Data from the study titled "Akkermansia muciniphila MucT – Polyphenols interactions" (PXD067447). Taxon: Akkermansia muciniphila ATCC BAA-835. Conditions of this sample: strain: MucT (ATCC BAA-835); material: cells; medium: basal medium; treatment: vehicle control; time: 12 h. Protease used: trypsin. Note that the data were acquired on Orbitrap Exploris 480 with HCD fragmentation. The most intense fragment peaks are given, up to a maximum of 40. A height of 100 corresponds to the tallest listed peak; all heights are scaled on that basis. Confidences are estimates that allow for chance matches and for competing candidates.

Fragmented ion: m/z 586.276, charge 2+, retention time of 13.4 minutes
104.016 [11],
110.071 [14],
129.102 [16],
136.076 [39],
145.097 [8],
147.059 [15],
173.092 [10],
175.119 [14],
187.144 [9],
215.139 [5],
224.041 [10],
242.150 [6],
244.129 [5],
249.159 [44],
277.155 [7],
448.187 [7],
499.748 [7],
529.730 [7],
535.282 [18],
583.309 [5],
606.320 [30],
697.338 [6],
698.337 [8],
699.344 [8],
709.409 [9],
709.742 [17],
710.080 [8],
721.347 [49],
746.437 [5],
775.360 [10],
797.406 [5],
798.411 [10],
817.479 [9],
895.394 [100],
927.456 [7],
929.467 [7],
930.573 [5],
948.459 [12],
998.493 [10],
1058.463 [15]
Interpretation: LYC[Propionamide]DASSSVR, 90%
PTMs: propionamide on C3 | Matched intensity: 55% | Bond coverage: 6 of 9 | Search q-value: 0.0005 | Source protein: Isoleucine--tRNA ligase (ileS, B2UM84) | Residues: 733-742 | Protein's organism: Akkermansia muciniphila | Order not fixed by the main ion series: S6-V9
Peak annotations:
104.016 [11] [none],
110.071 [14] [none],
129.102 [16] [none],
136.076 [39] [Imm-Y],
145.097 [8] [none],
147.059 [15] [none],
173.092 [10] [none],
175.119 [14] [y1],
187.144 [9] [none],
215.139 [5] [none],
224.041 [10] [none],
242.150 [6] [none],
244.129 [5] [none],
249.159 [44] [a2],
277.155 [7] [b2],
448.187 [7] [none],
499.748 [7] [none],
529.730 [7] [y9(2+)],
535.282 [18] [y5],
583.309 [5] [none],
606.320 [30] [y6],
697.338 [6] [none],
698.337 [8] [none],
699.344 [8] [none],
709.409 [9] [none],
709.742 [17] [none],
710.080 [8] [none],
721.347 [49] [y7],
746.437 [5] [none],
775.360 [10] [none],
797.406 [5] [none],
798.411 [10] [none],
817.479 [9] [none],
895.394 [100] [y8],
927.456 [7] [none],
929.467 [7] [none],
930.573 [5] [none],
948.459 [12] [none],
998.493 [10] [none],
1058.463 [15] [y9]